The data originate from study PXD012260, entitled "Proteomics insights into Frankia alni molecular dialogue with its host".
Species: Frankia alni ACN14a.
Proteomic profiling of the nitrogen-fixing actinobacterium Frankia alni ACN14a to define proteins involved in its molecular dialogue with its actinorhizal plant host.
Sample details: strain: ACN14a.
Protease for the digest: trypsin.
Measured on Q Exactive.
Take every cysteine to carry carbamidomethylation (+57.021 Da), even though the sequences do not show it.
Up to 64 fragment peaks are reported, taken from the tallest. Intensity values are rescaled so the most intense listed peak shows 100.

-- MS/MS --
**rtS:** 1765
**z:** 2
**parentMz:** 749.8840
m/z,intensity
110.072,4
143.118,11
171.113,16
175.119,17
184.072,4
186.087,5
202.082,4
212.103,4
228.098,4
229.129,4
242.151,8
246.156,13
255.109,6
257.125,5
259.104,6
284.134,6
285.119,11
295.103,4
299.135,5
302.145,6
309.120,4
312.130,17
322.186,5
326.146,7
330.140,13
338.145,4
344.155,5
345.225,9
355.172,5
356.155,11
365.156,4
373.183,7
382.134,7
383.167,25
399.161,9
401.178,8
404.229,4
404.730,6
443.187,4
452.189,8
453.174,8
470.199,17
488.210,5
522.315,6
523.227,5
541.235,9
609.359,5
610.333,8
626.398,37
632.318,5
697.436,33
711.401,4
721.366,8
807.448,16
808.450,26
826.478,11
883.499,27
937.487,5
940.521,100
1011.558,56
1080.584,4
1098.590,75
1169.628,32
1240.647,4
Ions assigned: {"175.119": "y1 +R", "246.156": "y2 +A", "345.225": "y3 +V", "626.398": "y6 +PAL", "697.436": "y7 +A", "826.478": "y8 +E", "883.499": "y9 +G", "940.521": "y10 +G", "1011.558": "y11 +A", "1098.590": "y12 +S", "1169.628": "y13 +A", "721.366": "y17^2+", "202.082": "b3 +GSG", "259.104": "b4 +G", "330.140": "b5 +A", "401.178": "b6 +A", "488.210": "b7 +S", "229.129": "y2-17", "1080.584": "y12-18", "184.072": "b3-18", "312.130": "b5-18", "383.167": "b6-18", "470.199": "b7-18", "541.235": "b8-18", "302.145": "a5", "373.183": "a6", "143.118": "internal VA-28", "171.113": "internal VA", "186.087": "internal GGA", "257.125": "internal GGAA"}
Best hit: GSGGAASAGGEAPALVAR
Conf.: high
PTMs: none | Formula: C61H103N21O23 | Share of listed intensity explained: 72% | Organism: Frankia alni | Observed mass: 1497.753 Da | Order taken from the database: S2-G3, P13-L15